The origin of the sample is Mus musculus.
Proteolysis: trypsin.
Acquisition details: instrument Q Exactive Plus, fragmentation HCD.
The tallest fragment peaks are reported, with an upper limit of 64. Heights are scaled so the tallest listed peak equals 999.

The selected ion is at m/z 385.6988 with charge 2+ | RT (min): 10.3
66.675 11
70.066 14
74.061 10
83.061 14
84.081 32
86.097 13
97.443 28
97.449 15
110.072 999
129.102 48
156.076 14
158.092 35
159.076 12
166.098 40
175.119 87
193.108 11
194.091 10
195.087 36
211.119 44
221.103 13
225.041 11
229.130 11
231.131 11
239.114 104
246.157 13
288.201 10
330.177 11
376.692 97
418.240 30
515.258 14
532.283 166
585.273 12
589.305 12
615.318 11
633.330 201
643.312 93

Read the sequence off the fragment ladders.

Since the precursor at m/z 385.6988 has charge 2+, its neutral mass is 769.383 Da.

y series, C-terminal residue first, counted from water plus a proton (19.018):
y1 175.119: +156.101 = R
y2 246.157: +71.038 = A
y4 418.240: +172.083 = a mass that would fit A + T
y5 532.283: +114.043 = N
y6 633.330: +101.047 = T
Remainder from the last y ion to MH+: 137.06 = H

That gives HTN(172.083 Da)AR; these steps do not settle the rest.

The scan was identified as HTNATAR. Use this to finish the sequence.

AT weighs 172.085, for the gap of 172.083.
Its calculated mass is 769.383 Da, and the precursor gives 769.383.

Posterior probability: 0.99
Interpreted peaks: 74.061 is immonium T | 110.072 is immonium H | 158.092 is y1-NH3 | 175.119 is y1 | 211.119 is a2 | 221.103 is b2-H2O | 229.130 is y2-NH3 | 239.114 is b2 | 246.157 is y2 | 330.177 is y3-NH3 | 376.692 is precursor-H2O^2 | 418.240 is y4 | 515.258 is y5-NH3 | 532.283 is y5 | 615.318 is y6-H2O | 633.330 is y6